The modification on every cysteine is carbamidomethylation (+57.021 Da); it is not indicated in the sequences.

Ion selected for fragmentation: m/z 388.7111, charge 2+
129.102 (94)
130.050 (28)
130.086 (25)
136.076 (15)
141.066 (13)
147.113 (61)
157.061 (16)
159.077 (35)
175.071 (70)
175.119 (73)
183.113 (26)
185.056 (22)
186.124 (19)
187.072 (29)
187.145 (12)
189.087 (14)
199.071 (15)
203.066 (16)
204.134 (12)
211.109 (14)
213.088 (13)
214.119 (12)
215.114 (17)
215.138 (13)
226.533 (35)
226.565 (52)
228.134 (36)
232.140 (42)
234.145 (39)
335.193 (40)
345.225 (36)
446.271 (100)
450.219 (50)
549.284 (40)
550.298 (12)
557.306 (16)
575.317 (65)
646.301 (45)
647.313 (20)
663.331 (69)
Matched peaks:
m/z 129.10: y1-H2O
m/z 130.09: y1-NH3
m/z 147.11: y1
m/z 211.11: b2-NH3
m/z 228.13: b2
m/z 234.15: y2
m/z 335.19: y3
m/z 450.22: y4
m/z 549.28: y5
m/z 646.30: y6-NH3
m/z 663.33: y6
Putative peptide: LNVDTSK (99%)
Calculated mass: 775.4076 Da | Precursor error: +0.1 ppm | Bond coverage: 6 of 6 | From protein: Alpha/beta hydrolase fold-3 domain-containing protein (FOMPIDRAFT_1028181, S8EHZ1) | Protein positions: 158-164 | Neutral mass: 775.408 Da

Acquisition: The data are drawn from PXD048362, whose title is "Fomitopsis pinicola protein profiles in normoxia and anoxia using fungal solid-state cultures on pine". Sampled organism(s): Fomitopsis pinicola. Digestion was done with trypsin. Acquired on Orbitrap Exploris 480.